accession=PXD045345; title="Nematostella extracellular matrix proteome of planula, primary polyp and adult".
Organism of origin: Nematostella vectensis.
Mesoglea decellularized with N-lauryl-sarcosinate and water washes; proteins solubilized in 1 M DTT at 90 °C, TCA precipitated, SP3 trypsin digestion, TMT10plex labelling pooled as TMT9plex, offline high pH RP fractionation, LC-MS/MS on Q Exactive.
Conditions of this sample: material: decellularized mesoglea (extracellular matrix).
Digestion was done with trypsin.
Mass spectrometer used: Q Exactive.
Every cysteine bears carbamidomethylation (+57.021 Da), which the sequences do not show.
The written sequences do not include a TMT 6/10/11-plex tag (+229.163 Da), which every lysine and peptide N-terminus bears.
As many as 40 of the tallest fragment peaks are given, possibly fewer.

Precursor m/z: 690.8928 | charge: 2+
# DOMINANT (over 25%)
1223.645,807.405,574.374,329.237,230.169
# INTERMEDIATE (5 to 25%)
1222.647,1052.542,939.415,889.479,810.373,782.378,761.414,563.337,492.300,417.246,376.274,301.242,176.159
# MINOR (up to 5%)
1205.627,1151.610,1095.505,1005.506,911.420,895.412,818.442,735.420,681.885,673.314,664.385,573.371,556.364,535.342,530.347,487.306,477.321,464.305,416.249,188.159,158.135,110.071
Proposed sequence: VYAEDPTK (confidence 99%)
Elemental formula: C57[13C]8H103N11[15N]2O19; Calculated mass: 1379.7702 Da; Bond coverage: 6 of 7; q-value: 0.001; Source protein: Propionyl-CoA carboxylase alpha chain, mitochondrial (NEMVEDRAFT_v1g171935, A7SLP5); Order taken from the database: E4-D5
Peak labels:
m/z 574.374: y3
m/z 807.405: b5
m/z 230.169: whole tag
m/z 329.237: b1
m/z 301.242: a1
m/z 376.274: y1
m/z 492.300: b2
m/z 1052.542: y7
m/z 563.337: b3
m/z 889.479: y6
m/z 818.442: y5
m/z 477.321: y2
m/z 556.364: y3-H2O
m/z 464.305: a2
m/z 535.342: a3
m/z 681.885: precursor-H2O 2+
m/z 1005.506: b7